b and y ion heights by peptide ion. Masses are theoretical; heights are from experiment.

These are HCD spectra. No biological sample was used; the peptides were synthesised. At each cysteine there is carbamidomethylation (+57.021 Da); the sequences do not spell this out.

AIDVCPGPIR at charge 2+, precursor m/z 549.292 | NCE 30
175.119[18%] (y(1))
185.128[34%] (b(2))
300.155[55%] (b(3))
350.184[10%] (y(6)(2+))
399.224[15%] (b(4))
442.277[7%] (y(4))
539.330[100%] (y(5))
559.254[5%] (b(5))
699.361[64%] (y(6))
798.429[21%] (y(7))
913.456[84%] (y(8))

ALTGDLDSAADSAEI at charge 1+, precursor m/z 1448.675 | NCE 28
458.225[41%] (b(5))
571.309[59%] (b(6))
686.336[52%] (b(7))
773.368[64%] (b(8))
844.405[100%] (b(9))
915.442[67%] (b(10))
1030.469[86%] (b(11))
1117.501[69%] (b(12))
1317.580[54%] (b(14))

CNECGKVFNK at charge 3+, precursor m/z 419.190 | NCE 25
147.113[45%] (y(1))
261.156[30%] (y(2))
275.081[12%] (b(2))
318.197[8%] (y(5)(2+))
346.708[35%] (y(6)(2+))
404.123[21%] (b(3))
408.224[64%] (y(3))
424.673[8%] (b(7)(2+))
426.723[43%] (y(7)(2+))
491.245[76%] (y(8)(2+))
507.293[55%] (y(4))
548.266[100%] (y(9)(2+))
692.409[21%] (y(6))
852.440[8%] (y(7))

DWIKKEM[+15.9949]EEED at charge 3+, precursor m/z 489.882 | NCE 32
134.045[100%] (y(1))
263.087[1%] (y(2))
302.114[86%] (b(2))
400.719[1%] (b(6)(2+))
415.198[7%] (b(3))
474.236[2%] (b(7)(2+))
538.758[7%] (b(8)(2+))
583.766[4%] (y(9)(2+))
603.279[17%] (b(9)(2+))
667.800[8%] (b(10)(2+))
671.388[1%] (b(5))
800.430[2%] (b(6))

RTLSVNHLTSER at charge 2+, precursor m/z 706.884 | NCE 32
175.119[100%] (y(1))
258.156[3%] (b(2))
304.162[7%] (y(2))
371.240[5%] (b(3))
391.194[4%] (y(3))
404.725[31%] (b(7)(2+))
458.272[5%] (b(4))
461.267[17%] (b(8)(2+))
478.251[3%] (y(8)(2+))
492.241[11%] (y(4))
511.791[22%] (b(9)(2+))
521.767[5%] (y(9)(2+))
555.307[8%] (b(10)(2+))
557.341[6%] (b(5))
578.309[3%] (y(10)(2+))
605.325[7%] (y(5))
619.828[20%] (b(11)(2+))
628.833[17%] (y(11)(2+))
671.383[21%] (b(6))
742.384[13%] (y(6))
808.442[17%] (b(7))
856.427[14%] (y(7))
921.526[19%] (b(8))
955.496[7%] (y(8))
1042.528[21%] (y(9))
1109.606[3%] (b(10))
1155.612[18%] (y(10))
1238.649[46%] (b(11))
1256.659[48%] (y(11))

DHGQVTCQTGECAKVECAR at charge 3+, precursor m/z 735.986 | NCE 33
175.119[69%] (y(1))
253.093[100%] (b(2))
269.124[12%] (b(5)(2+))
310.115[21%] (b(3))
406.187[14%] (y(3))
438.173[25%] (b(4))
535.229[32%] (y(4))
537.242[19%] (b(5))
634.298[49%] (y(5))
640.790[10%] (y(11)(2+))
762.393[33%] (y(6))
784.834[10%] (y(13)(2+))
833.430[25%] (y(7))
835.358[38%] (y(14)(2+))
884.892[22%] (y(15)(2+))
977.432[24%] (y(17)(2+))
993.460[23%] (y(8))
1280.572[16%] (y(11))

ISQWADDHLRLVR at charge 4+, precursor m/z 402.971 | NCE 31
175.119[21%] (y(1))
201.123[7%] (b(2))
265.177[3%] (y(6)(3+))
272.190[1%] (y(4)(2+))
274.187[2%] (y(2))
303.519[4%] (y(7)(3+))
328.732[6%] (y(5)(2+))
329.182[1%] (b(3))
341.861[1%] (y(8)(3+))
365.540[5%] (y(9)(3+))
387.271[4%] (y(3))
397.261[81%] (y(6)(2+))
427.567[1%] (y(10)(3+))
454.775[43%] (y(7)(2+))
470.253[1%] (y(11)(3+))
512.288[40%] (y(8)(2+))
515.261[1%] (b(4))
543.373[1%] (y(4))
547.807[81%] (y(9)(2+))
586.298[22%] (b(5))
640.847[100%] (y(10)(2+))
656.457[1%] (y(5))
793.516[1%] (y(6))